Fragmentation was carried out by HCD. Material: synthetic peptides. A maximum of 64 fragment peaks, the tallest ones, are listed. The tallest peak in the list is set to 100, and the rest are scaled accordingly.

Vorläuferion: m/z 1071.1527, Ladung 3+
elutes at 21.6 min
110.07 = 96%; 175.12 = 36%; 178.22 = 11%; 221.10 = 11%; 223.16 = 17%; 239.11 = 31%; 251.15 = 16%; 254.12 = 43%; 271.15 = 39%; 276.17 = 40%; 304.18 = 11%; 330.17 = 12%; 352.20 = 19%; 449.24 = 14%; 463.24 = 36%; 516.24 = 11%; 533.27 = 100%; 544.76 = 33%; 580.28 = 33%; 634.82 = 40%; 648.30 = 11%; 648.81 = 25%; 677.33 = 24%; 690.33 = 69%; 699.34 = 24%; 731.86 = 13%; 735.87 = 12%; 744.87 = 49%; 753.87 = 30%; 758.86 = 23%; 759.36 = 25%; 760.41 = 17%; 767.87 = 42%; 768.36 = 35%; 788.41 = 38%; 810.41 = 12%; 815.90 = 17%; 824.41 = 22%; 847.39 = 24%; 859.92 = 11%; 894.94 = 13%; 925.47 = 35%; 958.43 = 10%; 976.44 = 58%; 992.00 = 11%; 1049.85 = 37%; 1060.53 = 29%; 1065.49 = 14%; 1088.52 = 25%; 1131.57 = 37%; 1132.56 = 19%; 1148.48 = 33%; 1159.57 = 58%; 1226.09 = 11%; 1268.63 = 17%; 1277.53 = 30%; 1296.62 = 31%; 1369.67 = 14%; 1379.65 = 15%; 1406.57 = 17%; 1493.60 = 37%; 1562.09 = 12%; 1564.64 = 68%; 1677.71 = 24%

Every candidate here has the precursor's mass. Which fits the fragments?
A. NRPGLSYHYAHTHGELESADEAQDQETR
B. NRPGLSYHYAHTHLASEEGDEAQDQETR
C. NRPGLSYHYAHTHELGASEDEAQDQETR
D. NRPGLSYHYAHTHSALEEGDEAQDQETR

It's B: NRPGLSYHYAHTHLASEEGDEAQDQETR. Ion types: b and y; matched: 20 for A, 27 for B, 20 for C and 23 for D.

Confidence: almost certain, 99%
What each peak is:
175.12	y1
276.17	y2
533.27	y4
648.30	y5
847.39	y7
976.44	y8
1148.48	y10
1277.53	y11
1406.57	y12
1493.60	y13
1564.64	y14
1677.71	y15
958.43	y17^2
271.15	b2
788.41	b7
925.47	b8
463.24	b8^2
1088.52	b9
544.76	b9^2
1159.57	b10
580.28	b10^2
1296.62	b11
648.81	b11^2
699.34	b12^2
767.87	b13^2
824.41	b14^2
859.92	b15^2
516.24	y4-17
254.12	b2-17
1379.65	b12-18
690.33	b12-18^2
758.86	b13-18^2
759.36	b13-17^2
815.90	b14-17^2
894.94	b16-17^2
760.41	a7
1060.53	a9
1131.57	a10
1268.63	a11
1065.49	prec-17^3
221.10	int. HT-18
223.16	int. HL-28
239.11	int. HT
251.15	int. HL
352.20	int. THL
110.07	immonium H